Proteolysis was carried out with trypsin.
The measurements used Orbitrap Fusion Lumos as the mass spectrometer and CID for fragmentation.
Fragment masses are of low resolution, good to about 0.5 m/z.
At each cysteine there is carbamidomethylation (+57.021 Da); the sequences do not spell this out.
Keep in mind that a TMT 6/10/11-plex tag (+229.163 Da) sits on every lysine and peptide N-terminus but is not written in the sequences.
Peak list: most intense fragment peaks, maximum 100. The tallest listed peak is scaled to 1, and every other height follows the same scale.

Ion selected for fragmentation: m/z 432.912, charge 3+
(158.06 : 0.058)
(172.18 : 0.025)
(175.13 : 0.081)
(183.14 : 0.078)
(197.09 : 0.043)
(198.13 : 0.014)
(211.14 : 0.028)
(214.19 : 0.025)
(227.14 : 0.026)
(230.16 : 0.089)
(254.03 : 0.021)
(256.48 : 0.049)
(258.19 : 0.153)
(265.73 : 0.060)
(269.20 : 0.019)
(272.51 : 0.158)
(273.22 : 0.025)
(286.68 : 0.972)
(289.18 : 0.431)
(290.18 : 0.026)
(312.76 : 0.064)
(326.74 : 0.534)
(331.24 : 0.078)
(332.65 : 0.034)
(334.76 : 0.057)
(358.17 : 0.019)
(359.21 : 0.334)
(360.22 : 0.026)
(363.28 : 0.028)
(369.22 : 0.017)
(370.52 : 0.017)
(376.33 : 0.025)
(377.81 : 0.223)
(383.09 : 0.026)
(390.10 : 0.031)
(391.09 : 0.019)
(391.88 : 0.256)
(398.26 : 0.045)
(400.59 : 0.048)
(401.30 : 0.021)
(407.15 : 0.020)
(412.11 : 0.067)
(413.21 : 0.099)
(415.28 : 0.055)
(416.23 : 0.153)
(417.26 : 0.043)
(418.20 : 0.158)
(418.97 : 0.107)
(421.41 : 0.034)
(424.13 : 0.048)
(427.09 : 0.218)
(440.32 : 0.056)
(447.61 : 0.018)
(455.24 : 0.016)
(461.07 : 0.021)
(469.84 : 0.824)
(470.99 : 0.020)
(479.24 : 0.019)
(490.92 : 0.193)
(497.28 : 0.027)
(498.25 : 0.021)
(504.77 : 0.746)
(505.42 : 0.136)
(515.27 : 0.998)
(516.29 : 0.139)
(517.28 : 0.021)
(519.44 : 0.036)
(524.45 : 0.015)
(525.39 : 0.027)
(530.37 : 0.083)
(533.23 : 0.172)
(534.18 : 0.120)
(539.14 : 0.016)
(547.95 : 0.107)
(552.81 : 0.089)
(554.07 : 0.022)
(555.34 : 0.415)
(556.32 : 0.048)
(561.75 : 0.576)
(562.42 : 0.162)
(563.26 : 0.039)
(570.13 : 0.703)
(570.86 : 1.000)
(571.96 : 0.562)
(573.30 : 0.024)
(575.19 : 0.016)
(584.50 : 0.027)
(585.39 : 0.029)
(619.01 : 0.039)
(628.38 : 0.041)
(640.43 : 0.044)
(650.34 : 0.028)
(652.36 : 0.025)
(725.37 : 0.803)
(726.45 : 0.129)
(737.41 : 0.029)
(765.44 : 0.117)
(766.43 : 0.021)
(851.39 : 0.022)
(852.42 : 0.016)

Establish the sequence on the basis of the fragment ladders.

Precursor at m/z 432.912 and 3+, hence neutral mass 1295.714 Da.

y fragments, read from the C-terminus, starting with one water and one proton (19.018):
y1 175.13: +156.11 = R
y ion 289.18: +114.05 = a mass that would fit N, or G + G
y ion 418.20: +129.02 = E
y ion 515.27: +97.07 = P
y ion 628.38: +113.11 = L/I
y ion 725.37: +96.99 = P
Step from the last y ion to MH+: 571.35 = a gap (could be R + W, after taking off the terminal +229.16, in either order)

Start at 1.007 (a proton) and follow the b series from the N-terminus:
b1 359.21: +358.20 = E with the terminal +229.16
b2 416.23: +57.02 = G

Given the precursor mass, the b ion at 416.23 and the y ion at 725.37 break bonds that are 156.13 apart: R

What the steps support is EGRPLPE[gap 114.05]R; they leave the rest open. L stands for leucine or isoleucine, which have the same mass.

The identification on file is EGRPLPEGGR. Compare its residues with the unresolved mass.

GG accounts for the 114.05 gap (calc. 114.043).
The peptide's calculated mass is 1295.715 Da.

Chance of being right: 99%
Assigned peaks: 158.06 [y1-NH3], 175.13 [y1], 258.19 [y5++], 286.68 [b3++], 289.18 [y3], 331.24 [a1], 359.21 [b1], 360.22 [b1 iso1], 363.28 [y7++], 391.88 [b5++], 398.26 [b2-H2O], 416.23 [b2], 417.26 [b2 iso1], 418.20 [y4], 427.09 [precursor-H2O+++], 440.32 [b6++], 469.84 [y9++], 504.77 [b7++], 515.27 [y5], 516.29 [y5 iso1], 533.23 [b8++], 552.81 [b9-H2O++], 555.34 [b3-NH3], 556.32 [b3-NH3 iso1], 561.75 [b9++], 628.38 [y6], 652.36 [b4-NH3], 725.37 [y7], 726.45 [y7 iso1], 765.44 [b5-NH3], 766.43 [b5-NH3 iso1]